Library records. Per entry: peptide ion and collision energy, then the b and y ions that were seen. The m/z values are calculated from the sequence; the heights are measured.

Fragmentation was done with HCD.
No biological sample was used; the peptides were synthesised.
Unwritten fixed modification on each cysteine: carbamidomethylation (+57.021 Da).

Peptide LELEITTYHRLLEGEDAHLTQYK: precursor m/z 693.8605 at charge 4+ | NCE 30
147.113 5 y1
243.134 100 b2
310.176 5 y2
356.218 15 b3
395.216 6 y6++
430.735 12 y7++
438.235 3 y3
485.261 10 b4
488.248 3 y8++
539.282 9 y4
558.293 2 y14+++
581.280 3 y10++
598.345 2 b5
603.980 3 y15+++
628.835 4 b10++
645.802 3 y11++
652.366 7 y5
658.334 7 y16+++
685.377 10 b11++
692.017 16 y17+++
725.699 43 y18+++
763.394 50 y19+++
789.425 6 y6
806.408 40 y20+++
836.936 5 y14++
844.103 51 y21+++
860.462 6 y7
887.117 9 y22+++
905.466 8 y15++
956.986 5 b16++
975.489 4 y8
986.997 8 y16++
992.505 4 b17++
1037.521 12 y17++
1088.045 25 y18++
1144.587 9 y19++
1161.553 4 y10
1290.596 4 y11

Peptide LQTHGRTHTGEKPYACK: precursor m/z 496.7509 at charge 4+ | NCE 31
147.113 6 y1
242.150 17 b2
307.143 9 y2
319.652 33 y5++
378.181 10 y3
449.569 5 b12+++
502.249 14 y13+++
527.255 7 y9++
541.244 10 y4
547.935 33 y14+++
581.618 100 y15+++
609.802 11 b11++
613.297 7 b16+++
624.304 19 y16+++
638.297 24 y5
673.850 11 b12++
752.870 10 y13++

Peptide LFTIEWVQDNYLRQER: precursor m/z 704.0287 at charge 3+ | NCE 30
175.119 6 y1
261.160 22 b2
362.207 14 b3
432.220 1 y3
475.292 1 b4
489.759 15 y7++
547.273 4 y8++
611.302 15 y9++
660.836 23 y10++
753.876 54 y11++
818.397 79 y12++
874.939 38 y13++
903.962 2 b14++
925.463 100 y14++
978.512 3 y7
998.997 16 y15++

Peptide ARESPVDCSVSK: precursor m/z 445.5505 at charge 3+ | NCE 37
147.113 6 y1
222.614 4 b4++
228.146 5 b2
234.145 22 y2
271.140 13 b5++
290.642 1 y5++
320.674 1 b6++
333.213 7 y3
357.188 6 b3
420.245 9 y4
444.220 100 b4
446.216 2 y8++
541.273 1 b5
580.276 10 y5
640.341 4 b6
695.303 19 y6
755.368 4 b7
794.371 2 y7

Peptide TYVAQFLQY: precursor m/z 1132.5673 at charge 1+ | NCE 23
265.118 7 b2
310.140 13 y2
364.187 17 b3
423.224 6 y3
435.224 13 b4
563.282 42 b5
570.292 22 y4
698.351 28 y5
710.351 100 b6
769.388 22 y6
823.435 88 b7
868.456 10 y7
951.493 62 b8
1031.520 1 y8

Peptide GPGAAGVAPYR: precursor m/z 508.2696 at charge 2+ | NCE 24
155.081 21 b2
175.119 9 y1
212.103 19 b3
283.140 67 b4
338.182 3 y2
354.177 76 b5
411.199 16 b6
431.233 2 y9++
435.235 29 y3
479.759 21 y10++
506.272 77 y4
510.267 31 b7
581.304 14 b8
605.341 17 y5
662.362 100 y6
733.399 81 y7
804.436 8 y8
861.458 21 y9

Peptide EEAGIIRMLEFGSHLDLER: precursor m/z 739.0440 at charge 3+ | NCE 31
175.119 40 y1
259.092 34 b2
304.162 4 y2
330.130 3 b3
387.151 5 b4
391.711 43 y6++
417.246 34 y3
435.227 16 y7++
463.738 22 y8++
500.235 3 b5
532.273 38 y4
537.272 47 y9++
571.797 2 b10++
613.319 2 b6
645.357 59 y5
658.336 3 y11++
673.842 2 b12++
717.358 6 b13++
723.856 4 y12++
769.420 5 b7
782.416 24 y6
785.888 9 b14++
801.906 12 y13++
842.430 6 b15++
858.448 35 y14++
869.448 15 y7
899.943 12 b16++
900.461 17 b8
914.991 11 y15++
926.469 33 y8
943.501 52 y16++
956.485 5 b17++
979.020 100 y17++
1013.545 9 b9
1021.007 6 b18++
1043.541 9 y18++
1073.537 16 y9
1142.587 24 b10
1202.580 7 y10
1289.656 5 b11
1346.677 5 b12
1433.709 13 b13

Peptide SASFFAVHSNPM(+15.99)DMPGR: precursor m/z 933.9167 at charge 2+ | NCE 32
159.076 6 b2
175.119 8 y1
246.108 18 b3
329.193 39 y3
393.177 7 b4
460.234 100 y4
540.245 8 b5
575.261 13 y5
579.245 28 y10++
611.282 14 b6
710.351 11 b7
737.832 10 y13++
819.349 27 y7
847.410 25 b8
854.882 16 y15++
934.442 18 b9
1020.424 45 y9
1048.485 11 b10
1157.483 67 y10
1256.551 15 y11
1327.588 20 y12
1474.657 15 y13
1538.640 8 b14

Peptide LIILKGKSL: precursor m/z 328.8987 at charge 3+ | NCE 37
132.102 21 y1
219.134 24 y2
227.175 49 b2
266.676 5 y5++
323.218 5 y6++
347.229 28 y3
379.760 2 y7++
404.250 53 y4
427.297 20 b8++
532.345 100 y5
645.429 32 y6
758.513 4 y7